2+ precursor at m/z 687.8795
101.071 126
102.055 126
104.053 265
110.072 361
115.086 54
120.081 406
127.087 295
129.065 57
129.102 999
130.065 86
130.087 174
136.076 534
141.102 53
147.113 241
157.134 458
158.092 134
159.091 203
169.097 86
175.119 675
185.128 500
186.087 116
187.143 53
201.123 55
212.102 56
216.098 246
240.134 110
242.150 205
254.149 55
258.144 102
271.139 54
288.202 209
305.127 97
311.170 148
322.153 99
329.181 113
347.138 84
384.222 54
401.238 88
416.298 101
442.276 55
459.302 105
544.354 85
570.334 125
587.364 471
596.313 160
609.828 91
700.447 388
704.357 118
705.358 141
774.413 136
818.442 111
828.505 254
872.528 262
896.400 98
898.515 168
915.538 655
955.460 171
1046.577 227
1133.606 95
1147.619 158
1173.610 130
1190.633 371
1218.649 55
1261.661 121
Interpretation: IAGSMSQIQK[+43.0058]LR
Assignment confidence: 0.90
Other candidates: none in contention
Modified residues: carbamylation on K10
Calculated monoisotopic mass: 1373.7449 Da
Error: -0.3 ppm
Share of listed intensity explained: 51%
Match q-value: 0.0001
Precursor neutral mass: 1373.744 Da
Order taken from the database: none
Peak annotations: 175.119 y1 +R | 288.202 y2 +L | 459.302 y3 +K[+43.0058] | 587.364 y4 +Q | 700.447 y5 +I | 828.505 y6 +Q | 915.538 y7 +S | 1046.577 y8 +M | 1133.606 y9 +S | 1190.633 y10 +G | 1261.661 y11 +A | 185.128 b2 +IA | 242.150 b3 +G | 329.181 b4 +S | 158.092 y1-NH3 | 442.276 y3-NH3 | 570.334 y4-NH3 | 898.515 y7-NH3 | 1173.610 y10-NH3 | 311.170 b4-H2O | 157.134 a2 | 129.065 int AG | 216.098 int SQ | 347.138 int MSQ | 101.071 imm. Q | 104.053 imm. M

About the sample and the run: Derived from Dreissena polymorpha. Proteins were cut into peptides with trypsin. Spectrometer: Q Exactive.